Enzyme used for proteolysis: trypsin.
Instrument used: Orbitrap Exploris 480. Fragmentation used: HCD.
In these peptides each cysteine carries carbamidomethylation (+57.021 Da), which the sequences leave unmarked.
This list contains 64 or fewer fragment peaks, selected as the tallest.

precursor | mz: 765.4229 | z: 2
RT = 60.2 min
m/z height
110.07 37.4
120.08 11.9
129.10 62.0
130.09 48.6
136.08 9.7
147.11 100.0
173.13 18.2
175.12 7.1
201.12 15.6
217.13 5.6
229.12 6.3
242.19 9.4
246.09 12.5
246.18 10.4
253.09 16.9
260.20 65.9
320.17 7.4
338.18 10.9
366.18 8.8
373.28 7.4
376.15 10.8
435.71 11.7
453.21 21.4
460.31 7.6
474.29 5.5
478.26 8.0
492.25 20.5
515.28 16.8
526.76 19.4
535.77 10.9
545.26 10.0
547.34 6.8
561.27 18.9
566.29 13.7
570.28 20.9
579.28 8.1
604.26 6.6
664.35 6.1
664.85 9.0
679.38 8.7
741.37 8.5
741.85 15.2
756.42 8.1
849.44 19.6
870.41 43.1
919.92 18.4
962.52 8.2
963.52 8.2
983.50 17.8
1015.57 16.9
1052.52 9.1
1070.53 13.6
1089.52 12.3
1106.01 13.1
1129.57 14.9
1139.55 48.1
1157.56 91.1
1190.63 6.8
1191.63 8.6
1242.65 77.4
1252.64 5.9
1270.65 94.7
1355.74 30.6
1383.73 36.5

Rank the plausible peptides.
MNLRPEEISSIIK
Confidence: 0.99
Close rivals: none

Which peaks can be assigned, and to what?
147.11: y1, 1270.65: b11, 1157.56: b10, 1242.65: a11, 260.20: y2, 129.10: y1-H2O, 130.09: y1-NH3, 1139.55: b10-H2O, 870.41: b7, 1383.73: b12, 1355.74: a12, 570.28: b10-H2O 2+, 492.25: b8 2+, 526.76: b9-H2O 2+, 173.13: internal IS-CO, 983.50: b8, 1015.57: y9, 515.28: b4, 201.12: internal IS, 1129.57: a10, 1070.53: b9, 246.09: b2, 435.71: b7 2+, 535.77: b9 2+, 242.19: y2-H2O, 1052.52: b9-H2O, 741.37: b6, 756.42: parent-H2O 2+, 579.28: b10 2+, 460.31: y4, 373.28: y3, 547.34: y5, 1252.64: b11-H2O

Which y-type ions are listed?
y1, y2, y3, y4, y5 and y9.

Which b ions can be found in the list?
b2, b4, b6, b7, b8, b9, b10, b11 and b12.

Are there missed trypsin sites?
No site was missed.